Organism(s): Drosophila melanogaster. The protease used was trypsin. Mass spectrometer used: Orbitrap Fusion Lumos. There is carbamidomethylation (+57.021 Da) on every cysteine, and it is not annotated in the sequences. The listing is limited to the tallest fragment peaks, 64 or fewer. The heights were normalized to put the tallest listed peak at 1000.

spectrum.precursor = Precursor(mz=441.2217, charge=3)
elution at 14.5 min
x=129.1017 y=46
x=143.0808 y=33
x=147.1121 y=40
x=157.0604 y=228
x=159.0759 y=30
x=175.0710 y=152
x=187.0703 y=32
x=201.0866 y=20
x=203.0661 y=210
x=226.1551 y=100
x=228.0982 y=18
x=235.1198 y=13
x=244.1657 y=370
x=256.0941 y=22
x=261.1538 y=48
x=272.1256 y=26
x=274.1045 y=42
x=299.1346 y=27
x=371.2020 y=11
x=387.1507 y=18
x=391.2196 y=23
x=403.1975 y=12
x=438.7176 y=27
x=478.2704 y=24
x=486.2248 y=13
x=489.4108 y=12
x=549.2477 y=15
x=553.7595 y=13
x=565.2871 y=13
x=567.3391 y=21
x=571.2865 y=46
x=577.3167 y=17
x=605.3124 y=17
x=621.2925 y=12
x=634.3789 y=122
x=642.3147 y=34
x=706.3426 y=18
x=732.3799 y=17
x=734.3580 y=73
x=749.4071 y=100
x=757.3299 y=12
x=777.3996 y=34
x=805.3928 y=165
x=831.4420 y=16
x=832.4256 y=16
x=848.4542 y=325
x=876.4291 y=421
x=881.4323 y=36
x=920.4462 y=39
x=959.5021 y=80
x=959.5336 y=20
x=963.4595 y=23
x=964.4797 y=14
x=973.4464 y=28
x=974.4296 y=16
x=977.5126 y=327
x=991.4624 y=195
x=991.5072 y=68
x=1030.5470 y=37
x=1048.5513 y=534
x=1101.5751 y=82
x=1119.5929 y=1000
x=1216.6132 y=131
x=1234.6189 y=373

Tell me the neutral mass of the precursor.
In daltons, 1320.643, from (m/z − 1.00728) × 3.

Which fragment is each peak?
147.1121 = y1 +K | 244.1657 = y2 +P | 634.3789 = y5 +RPH | 749.4071 = y6 +D | 977.5126 = y8 +EV | 1048.5513 = y9 +A | 1119.5929 = y10 +A | 1234.6189 = y11 +D | 203.0661 = b2 +SD | 274.1045 = b3 +A | 129.1017 = y1-H2O | 226.1551 = y2-H2O | 732.3799 = y6-NH3 | 831.4420 = y7-NH3 | 959.5021 = y8-H2O | 1030.5470 = y9-H2O | 1101.5751 = y10-H2O | 1216.6132 = y11-H2O | 256.0941 = b3-H2O | 175.0710 = a2 | 143.0808 = int(AA) | 159.0759 = int(DA-CO) | 187.0703 = int(DA) | 201.0866 = int(AE) | 235.1198 = int(PH) | 272.1256 = int(AAE) | 371.2020 = int(VDR) | 387.1507 = int(DAAE) | 391.2196 = int(RPH)

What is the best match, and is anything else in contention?
SDAAEVDRPHPK
Confidence in the match: very high

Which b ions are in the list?
b2 and b3.